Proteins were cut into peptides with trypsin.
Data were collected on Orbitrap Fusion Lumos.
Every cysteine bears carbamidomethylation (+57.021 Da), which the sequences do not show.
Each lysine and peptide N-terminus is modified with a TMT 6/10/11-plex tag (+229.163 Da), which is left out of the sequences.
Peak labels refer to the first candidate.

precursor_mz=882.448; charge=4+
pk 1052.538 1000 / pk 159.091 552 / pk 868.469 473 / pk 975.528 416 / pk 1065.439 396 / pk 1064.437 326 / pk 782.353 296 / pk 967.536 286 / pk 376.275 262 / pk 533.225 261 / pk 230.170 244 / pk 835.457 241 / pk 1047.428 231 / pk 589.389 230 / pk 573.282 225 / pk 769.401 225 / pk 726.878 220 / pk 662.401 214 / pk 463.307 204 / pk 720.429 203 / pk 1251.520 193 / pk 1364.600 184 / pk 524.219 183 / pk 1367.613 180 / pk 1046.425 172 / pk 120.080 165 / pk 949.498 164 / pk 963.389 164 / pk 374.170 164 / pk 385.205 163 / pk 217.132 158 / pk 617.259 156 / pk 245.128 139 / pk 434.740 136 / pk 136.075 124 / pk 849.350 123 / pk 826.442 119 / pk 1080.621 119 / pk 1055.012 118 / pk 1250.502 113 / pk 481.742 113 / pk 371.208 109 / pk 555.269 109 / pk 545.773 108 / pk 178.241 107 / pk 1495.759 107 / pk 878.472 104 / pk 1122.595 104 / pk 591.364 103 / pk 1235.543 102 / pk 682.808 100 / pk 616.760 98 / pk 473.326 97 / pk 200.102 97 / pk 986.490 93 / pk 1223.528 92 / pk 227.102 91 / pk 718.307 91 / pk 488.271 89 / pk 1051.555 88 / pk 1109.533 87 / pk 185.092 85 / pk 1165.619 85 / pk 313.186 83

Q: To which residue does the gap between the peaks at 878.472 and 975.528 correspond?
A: Measured gap 97.056 versus residue mass 97.053: a match to proline (P).

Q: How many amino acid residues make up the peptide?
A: Length: 27 residues.

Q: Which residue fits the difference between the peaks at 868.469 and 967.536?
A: Observed difference: 99.067. Matching residue: valine (V). Residue mass: 99.068.

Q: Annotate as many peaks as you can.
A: 376.275 = y1, 463.307 = y2, 591.364 = y3, 662.401 = y4, 878.472 = y6, 975.528 = y7, 488.271 = y7^2, 1122.595 = y8, 1495.759 = y11, 573.282 = b3, 769.401 = b5, 868.469 = b6, 967.536 = b7, 1080.621 = b8, 555.269 = b3-H2O, 374.170 = internal-PFE, 120.080 = immonium F, 136.075 = immonium Y, 230.170 = whole tag

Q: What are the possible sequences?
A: DNNPVVVLENELM(ox)YGVPFEFPSEAQSK (near certain)

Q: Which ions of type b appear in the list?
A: b3, b5, b6, b7 and b8.